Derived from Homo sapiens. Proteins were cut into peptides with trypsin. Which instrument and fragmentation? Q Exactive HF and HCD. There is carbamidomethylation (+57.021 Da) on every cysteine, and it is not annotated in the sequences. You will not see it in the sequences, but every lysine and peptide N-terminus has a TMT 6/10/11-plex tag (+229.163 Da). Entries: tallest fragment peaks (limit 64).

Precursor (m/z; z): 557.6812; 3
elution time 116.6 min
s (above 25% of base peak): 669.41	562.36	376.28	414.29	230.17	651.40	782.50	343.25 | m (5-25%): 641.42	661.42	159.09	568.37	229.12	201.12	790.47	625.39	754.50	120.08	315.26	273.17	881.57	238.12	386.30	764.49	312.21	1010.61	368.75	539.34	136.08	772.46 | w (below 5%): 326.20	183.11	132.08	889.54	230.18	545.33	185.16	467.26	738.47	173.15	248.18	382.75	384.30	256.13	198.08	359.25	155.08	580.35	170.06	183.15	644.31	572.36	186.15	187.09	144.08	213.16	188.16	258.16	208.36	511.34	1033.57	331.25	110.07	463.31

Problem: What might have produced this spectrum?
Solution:
#1 LAPGTIVEVWK 99%

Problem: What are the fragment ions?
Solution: 669.41 -> b5 | 562.36 -> y2 | 376.28 -> y1 | 414.29 -> b2 | 230.17 -> cleaved tag | 651.40 -> b5-H2O | 782.50 -> b6 | 343.25 -> b1 | 641.42 -> a5 | 661.42 -> y3 | 159.09 -> imm. W | 568.37 -> b4 | 229.12 -> int(VE) | 201.12 -> int(VE-CO) | 790.47 -> y4 | 754.50 -> a6 | 315.26 -> a1 | 273.17 -> y2-NH3^2 | 881.57 -> b7 | 238.12 -> int(PGT-H2O) | 386.30 -> a2 | 764.49 -> b6-H2O | 1010.61 -> b8 | 772.46 -> y4-H2O | 889.54 -> y5 | 545.33 -> y2-NH3 | 185.16 -> int(IV-CO) | 256.13 -> int(PGT) | 359.25 -> y1-NH3 | 155.08 -> int(PG) | 213.16 -> int(IV) | 511.34 -> b3

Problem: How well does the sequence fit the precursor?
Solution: Using the theoretical m/z of 557.6797, one obtains an error of +2.7 ppm.

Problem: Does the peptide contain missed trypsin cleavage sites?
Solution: No missed cleavages.

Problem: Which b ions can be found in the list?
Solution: b1, b2, b3, b4, b5, b6, b7 and b8.